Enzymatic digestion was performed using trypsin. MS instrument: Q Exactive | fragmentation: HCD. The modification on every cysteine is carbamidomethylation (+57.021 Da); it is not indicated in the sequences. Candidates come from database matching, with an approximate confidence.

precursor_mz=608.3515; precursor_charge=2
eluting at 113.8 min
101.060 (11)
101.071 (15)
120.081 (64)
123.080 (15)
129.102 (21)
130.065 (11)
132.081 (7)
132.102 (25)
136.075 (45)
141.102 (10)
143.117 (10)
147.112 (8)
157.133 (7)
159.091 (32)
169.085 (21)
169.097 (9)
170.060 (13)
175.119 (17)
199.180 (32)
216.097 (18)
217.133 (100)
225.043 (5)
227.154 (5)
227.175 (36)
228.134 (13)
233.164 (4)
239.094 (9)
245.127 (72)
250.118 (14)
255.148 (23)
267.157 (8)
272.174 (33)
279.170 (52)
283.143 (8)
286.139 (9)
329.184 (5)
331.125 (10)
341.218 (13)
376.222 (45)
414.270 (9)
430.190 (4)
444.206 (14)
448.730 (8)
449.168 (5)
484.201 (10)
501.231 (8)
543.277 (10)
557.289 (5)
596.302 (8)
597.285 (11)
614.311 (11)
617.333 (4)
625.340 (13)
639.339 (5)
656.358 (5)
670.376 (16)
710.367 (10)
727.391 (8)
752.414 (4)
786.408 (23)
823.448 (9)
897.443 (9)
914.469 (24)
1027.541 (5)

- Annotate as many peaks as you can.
  120.08 (immonium F) | 279.17 (y2) | 376.22 (y3) | 227.18 (b2) | 199.18 (a2) | 132.10 (y1) | 670.38 (b6) | 444.21 (LNTD internal) | 341.22 (LLN internal) | 331.13 (NTD internal) | 286.14 (DVA internal) | 823.45 (b8-NH3) | 329.18 (LNT internal) | 430.19 (NTDV internal) | 752.41 (b7-NH3)

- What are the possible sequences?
  ILLNTDVAPFI (very high, 99%)

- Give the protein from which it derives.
  Protein LEG1 homolog (LEG1, Q6P5S2, Homo sapiens), residues 270 to 280.

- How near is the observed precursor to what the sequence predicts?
  The theoretical m/z is 608.3528, which gives an error of -2.2 ppm.

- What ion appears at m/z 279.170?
  Peak at m/z 279.170, assigned y2: the last 2 residues (FI), charge 1+.

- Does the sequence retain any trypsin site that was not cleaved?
  None.